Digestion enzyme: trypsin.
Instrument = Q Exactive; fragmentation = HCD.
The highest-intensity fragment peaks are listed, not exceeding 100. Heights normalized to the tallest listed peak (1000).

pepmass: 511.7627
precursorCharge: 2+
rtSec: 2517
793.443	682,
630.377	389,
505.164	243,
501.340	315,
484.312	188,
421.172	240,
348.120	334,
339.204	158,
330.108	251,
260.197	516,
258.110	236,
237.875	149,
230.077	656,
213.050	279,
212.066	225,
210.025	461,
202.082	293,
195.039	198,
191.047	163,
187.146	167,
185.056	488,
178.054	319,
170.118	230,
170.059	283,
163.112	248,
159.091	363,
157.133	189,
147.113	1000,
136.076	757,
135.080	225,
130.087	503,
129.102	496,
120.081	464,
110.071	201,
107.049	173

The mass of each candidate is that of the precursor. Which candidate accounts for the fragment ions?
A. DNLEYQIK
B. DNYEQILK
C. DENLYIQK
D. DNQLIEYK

Option B. Looking at matched b and y ions, we get 4 for A, 6 for B, 1 for C and 3 for D.

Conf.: very high
Matched peaks: [(147.113, "y1 +K"), (260.197, "y2 +L"), (501.340, "y4 +QI"), (630.377, "y5 +E"), (793.443, "y6 +Y"), (230.077, "b2 +DN"), (129.102, "y1-H2O"), (130.087, "y1-NH3"), (484.312, "y4-NH3"), (212.066, "b2-H2O"), (213.050, "b2-NH3"), (202.082, "a2"), (258.110, "internal-EQ"), (421.172, "internal-YEQ"), (136.076, "Y immonium")]